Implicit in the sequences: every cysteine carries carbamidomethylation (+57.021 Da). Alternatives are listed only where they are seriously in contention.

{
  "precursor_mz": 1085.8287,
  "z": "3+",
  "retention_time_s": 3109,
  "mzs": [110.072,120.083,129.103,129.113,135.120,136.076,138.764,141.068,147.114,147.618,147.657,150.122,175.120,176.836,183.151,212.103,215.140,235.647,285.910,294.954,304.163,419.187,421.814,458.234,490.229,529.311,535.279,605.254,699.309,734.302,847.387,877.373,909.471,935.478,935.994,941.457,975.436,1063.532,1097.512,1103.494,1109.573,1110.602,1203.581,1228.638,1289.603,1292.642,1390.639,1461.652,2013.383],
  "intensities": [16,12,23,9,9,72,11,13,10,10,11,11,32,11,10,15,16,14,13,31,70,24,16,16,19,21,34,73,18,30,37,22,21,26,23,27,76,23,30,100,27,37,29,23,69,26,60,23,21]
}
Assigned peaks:
129.11 Imm-R
136.08 Imm-Y
175.12 y1
215.14 int. LT
304.16 y2
419.19 y3
490.23 y4
605.25 y5
734.30 y6
847.39 y7
975.44 y8
1103.49 y9
1289.60 y11
1390.64 y12
Rank 1: ESSNNEQDNSLLEQYLTSVQQLEDADER selected as M+1 (0.80)

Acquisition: The sample was sourced from Homo sapiens. Proteins were subjected to digestion with trypsin. The fragments were produced by HCD.